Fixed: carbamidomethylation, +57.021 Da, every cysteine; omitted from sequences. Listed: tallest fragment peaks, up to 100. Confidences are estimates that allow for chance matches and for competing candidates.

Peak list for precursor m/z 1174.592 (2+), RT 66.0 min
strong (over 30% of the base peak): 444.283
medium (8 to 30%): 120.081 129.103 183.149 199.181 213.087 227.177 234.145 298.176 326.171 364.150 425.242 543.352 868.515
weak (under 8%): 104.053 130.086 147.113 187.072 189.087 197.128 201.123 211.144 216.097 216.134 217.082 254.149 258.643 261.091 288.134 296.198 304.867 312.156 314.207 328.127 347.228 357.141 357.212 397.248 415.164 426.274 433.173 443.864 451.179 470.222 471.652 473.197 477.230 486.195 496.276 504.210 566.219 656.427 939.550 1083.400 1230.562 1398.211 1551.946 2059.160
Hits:
* LLSEFSAMEGENTAPDIVPLSK | 0.90
Mods: none; Formula: C103H166N24O36S; Theoretical neutral mass: 2347.1617 Da; Matched intensity: 88%; Bond coverage: 10 of 21; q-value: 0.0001; From protein: Chaperone protein DnaJ (dnaJ, A0AA87TFE9); Location: 360-381; Order taken from the database: E4-T13, P15-D16
Matched peaks:
- 104.05: imm. M
- 120.08: imm. F
- 129.10: y1-H2O
- 130.09: y1-NH3
- 147.11: y1
- 183.15: int PL-CO
- 187.07: int EG
- 189.09: int SE-CO
- 197.13: int VP
- 199.18: a2
- 201.12: int LS
- 211.14: int PL
- 213.09: int PD
- 216.10: int NT
- 216.13: y2-H2O
- 217.08: int SE
- 227.18: b2
- 234.15: y2
- 261.09: int ME
- 296.20: b3-H2O
- 298.18: int PLS
- 314.21: b3
- 326.17: int PDI
- 347.23: y3
- 364.15: int SEF
- 397.25: int VPLS
- 425.24: b4-H2O
- 426.27: y4-H2O
- 444.28: y4
- 451.18: int SEFS
- 543.35: y5
- 656.43: y6
- 868.52: y8
- 939.55: y9

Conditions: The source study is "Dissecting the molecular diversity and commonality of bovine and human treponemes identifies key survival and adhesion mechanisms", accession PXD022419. Sample conditions: material: cell pellet. Protein cleavage by trypsin. The mass spectrometer was Q Exactive.